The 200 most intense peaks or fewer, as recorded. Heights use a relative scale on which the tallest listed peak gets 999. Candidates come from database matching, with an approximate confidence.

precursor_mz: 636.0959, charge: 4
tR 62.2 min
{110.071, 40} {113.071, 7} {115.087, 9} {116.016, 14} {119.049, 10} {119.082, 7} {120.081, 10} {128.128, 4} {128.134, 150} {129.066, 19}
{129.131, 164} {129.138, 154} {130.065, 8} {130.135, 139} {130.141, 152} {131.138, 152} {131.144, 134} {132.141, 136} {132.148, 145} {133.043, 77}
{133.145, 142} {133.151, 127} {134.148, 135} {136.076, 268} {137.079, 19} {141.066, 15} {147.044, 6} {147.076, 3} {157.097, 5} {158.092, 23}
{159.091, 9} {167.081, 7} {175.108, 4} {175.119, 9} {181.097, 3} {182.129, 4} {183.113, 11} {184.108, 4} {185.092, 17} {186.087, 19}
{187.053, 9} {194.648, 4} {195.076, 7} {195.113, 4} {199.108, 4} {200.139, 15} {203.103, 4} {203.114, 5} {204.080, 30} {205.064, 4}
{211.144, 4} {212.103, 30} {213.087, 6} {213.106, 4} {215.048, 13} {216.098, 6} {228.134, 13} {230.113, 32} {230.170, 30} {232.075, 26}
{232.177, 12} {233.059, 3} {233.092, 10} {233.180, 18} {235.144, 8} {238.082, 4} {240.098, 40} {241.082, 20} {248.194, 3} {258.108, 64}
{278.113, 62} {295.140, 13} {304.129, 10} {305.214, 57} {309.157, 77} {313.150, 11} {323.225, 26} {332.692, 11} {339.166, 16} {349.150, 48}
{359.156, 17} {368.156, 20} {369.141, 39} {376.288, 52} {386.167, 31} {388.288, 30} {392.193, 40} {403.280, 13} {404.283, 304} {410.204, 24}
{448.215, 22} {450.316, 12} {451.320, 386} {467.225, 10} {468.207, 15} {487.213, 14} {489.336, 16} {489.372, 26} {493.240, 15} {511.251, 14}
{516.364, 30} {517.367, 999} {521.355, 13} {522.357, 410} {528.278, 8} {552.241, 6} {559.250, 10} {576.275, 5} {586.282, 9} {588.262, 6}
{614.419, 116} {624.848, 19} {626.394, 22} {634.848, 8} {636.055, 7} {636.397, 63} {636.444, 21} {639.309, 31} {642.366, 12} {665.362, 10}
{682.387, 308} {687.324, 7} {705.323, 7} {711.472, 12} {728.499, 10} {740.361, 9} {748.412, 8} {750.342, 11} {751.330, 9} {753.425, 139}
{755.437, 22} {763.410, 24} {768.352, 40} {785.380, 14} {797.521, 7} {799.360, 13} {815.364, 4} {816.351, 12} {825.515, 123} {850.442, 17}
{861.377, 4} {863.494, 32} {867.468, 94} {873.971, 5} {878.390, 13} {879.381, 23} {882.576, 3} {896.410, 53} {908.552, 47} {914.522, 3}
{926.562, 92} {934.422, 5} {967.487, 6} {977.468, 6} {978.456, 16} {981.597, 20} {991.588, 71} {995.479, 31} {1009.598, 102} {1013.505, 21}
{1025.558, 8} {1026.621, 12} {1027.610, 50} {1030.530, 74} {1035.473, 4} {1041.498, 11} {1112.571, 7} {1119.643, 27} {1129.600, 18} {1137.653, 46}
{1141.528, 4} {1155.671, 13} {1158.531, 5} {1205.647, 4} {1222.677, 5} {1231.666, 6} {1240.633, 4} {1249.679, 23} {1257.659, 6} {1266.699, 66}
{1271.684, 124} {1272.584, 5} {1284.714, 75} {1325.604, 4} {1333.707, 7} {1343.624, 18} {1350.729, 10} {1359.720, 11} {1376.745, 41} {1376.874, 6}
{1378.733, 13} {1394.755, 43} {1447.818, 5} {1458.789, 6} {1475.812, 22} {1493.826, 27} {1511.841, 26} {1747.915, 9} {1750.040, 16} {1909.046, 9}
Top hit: [TMTpro]-VLPPNTTQEQVYNAC[Carbamidomethyl]AK[TMTpro]
Confidence: 0.99
Theoretical neutral mass: 2540.3554 Da
Precursor error: -0.4 ppm
Explained intensity: 79%
Cleavages seen: 16 of 16
Species: Rattus norvegicus
Stretches of unproven order: none
Peak identities: 517.37 -> b2; 522.36 -> y2; 451.32 -> y1; 682.39 -> y3; 404.28 -> b1; 136.08 -> immonium Y; 129.13 -> reporter ion; 129.14 -> reporter ion; 130.14 -> reporter ion; 131.14 -> reporter ion; 128.13 -> reporter ion; 132.15 -> reporter ion; 133.15 -> reporter ion; 753.43 -> y4; 130.14 -> reporter ion; 132.14 -> reporter ion; 134.15 -> reporter ion; 131.14 -> reporter ion; 133.15 -> reporter ion; 825.52 -> b5; 614.42 -> b3; 1009.60 -> b7-H2O; 867.47 -> y5; 926.56 -> b6; 309.16 -> internal PPN; 133.04 -> immonium C(cam); 1284.71 -> b9; 1030.53 -> y6; 1266.70 -> b9-H2O; 258.11 -> internal QE; 278.11 -> internal YN; 305.21 -> tag ion; 376.29 -> a1; 1027.61 -> b7; 349.15 -> internal YNA; 908.55 -> b6-H2O; 1137.65 -> b8-H2O; 1394.76 -> b10-H2O; 240.10 -> internal QE-H2O; 230.11 -> internal TQ; 639.31 -> internal PPNTTQ; 386.17 -> internal QEQ; 204.08 -> internal AC[Carbamidomethyl]-CO; 212.10 -> internal PN; 1493.83 -> b11-H2O; 489.37 -> a2; 232.08 -> internal AC[Carbamidomethyl]; 1511.84 -> b11; 410.20 -> internal PPNT; 158.09 -> internal NA-CO; 1013.51 -> y6-NH3; 368.16 -> internal QEQ-H2O; 186.09 -> internal NA; 137.08 -> immonium Y 13C; 1129.60 -> y7; 185.09 -> internal TT-H2O; 359.16 -> internal TQE; 850.44 -> y5-NH3; 200.14 -> internal QV-CO; 511.25 -> internal PPNTT; 487.21 -> internal TQEQ; 295.14 -> internal PNT-H2O; 228.13 -> internal QV; 1155.67 -> b8; 711.47 -> b4; 313.15 -> internal PNT; 665.36 -> y3-NH3; 1112.57 -> y7-NH3; 797.52 -> a5; 1257.66 -> y8; 216.10 -> internal NT; 203.10 -> internal TT; 175.11 -> internal TT-CO; 195.11 -> internal PP; 213.11 -> internal PN 13C; 184.11 -> internal PN-CO; 211.14 -> internal LP; 128.13 -> reporter ion; 1240.63 -> y8-NH3

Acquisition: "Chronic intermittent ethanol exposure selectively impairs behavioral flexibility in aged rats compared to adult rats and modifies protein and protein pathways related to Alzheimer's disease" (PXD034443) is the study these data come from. The sample analysed here came from Rattus norvegicus. Proteins were digested with trypsin. Data were collected on Q Exactive HF.